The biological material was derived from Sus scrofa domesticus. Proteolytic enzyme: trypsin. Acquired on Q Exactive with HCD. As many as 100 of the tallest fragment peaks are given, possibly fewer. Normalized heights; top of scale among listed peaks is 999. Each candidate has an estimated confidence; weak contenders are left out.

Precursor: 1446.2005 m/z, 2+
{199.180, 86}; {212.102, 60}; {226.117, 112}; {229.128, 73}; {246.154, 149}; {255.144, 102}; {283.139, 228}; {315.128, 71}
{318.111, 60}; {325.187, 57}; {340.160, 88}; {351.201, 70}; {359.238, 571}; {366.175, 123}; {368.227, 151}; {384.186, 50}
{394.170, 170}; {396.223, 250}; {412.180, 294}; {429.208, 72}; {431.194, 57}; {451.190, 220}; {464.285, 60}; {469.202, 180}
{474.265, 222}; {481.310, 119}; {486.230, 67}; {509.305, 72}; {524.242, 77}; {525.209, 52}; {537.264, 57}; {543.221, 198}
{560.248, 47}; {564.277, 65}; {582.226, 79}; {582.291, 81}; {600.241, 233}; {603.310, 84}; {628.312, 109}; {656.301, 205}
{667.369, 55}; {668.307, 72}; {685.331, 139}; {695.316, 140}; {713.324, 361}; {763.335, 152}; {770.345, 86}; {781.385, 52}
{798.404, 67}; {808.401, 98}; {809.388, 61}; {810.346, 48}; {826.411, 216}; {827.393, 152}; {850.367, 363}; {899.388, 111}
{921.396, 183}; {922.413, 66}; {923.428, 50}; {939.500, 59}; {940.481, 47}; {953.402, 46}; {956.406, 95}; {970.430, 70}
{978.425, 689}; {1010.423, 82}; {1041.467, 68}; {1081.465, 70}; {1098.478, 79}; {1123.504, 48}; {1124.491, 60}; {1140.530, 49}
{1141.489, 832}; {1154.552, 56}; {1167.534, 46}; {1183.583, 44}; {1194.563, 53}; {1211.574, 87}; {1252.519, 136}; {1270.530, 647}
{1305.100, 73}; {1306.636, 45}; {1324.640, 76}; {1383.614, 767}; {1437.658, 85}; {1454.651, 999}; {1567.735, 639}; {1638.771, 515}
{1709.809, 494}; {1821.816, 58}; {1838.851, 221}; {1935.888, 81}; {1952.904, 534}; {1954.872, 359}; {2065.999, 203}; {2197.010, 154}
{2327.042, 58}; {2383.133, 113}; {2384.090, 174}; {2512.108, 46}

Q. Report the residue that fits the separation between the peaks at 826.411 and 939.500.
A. Observed 113.089, residue mass 113.084, matched to leucine or isoleucine (L/I).

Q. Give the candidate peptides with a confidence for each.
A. IIGPGAGEMINEAALALEYGASC[Carbamidomethyl]EDIAR - 0.99

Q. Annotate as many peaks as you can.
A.
* 199.18 = a2
* 212.10 = GPG internal
* 226.12 = PGA internal
* 229.13 = y2-17
* 246.15 = y2
* 283.14 = GPGA internal
* 315.13 = NEA internal
* 318.11 = GEM internal
* 325.19 = IGPG internal
* 359.24 = y3
* 412.18 = PGAGE internal
* 431.19 = GEMI internal
* 474.27 = y4
* 481.31 = a6
* 509.31 = b6
* 543.22 = PGAGEM internal
* 603.31 = y5
* 763.34 = y6
* 808.40 = b9-18
* 826.41 = b9
* 850.37 = y7
* 939.50 = b10
* 978.43 = y9
* 1141.49 = y10
* 1252.52 = y11-18
* 1270.53 = y11
* 1306.64 = b14-18
* 1324.64 = b14
* 1383.61 = y12
* 1454.65 = y13
* 1567.74 = y14
* 1638.77 = y15
* 1709.81 = y16
* 1821.82 = y17-17
* 1838.85 = y17
* 1952.90 = y18
* 2197.01 = y20

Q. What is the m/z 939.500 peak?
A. What appears at m/z 939.500 is b10, namely the first 10 residues (IIGPGAGEMI), charge 1+.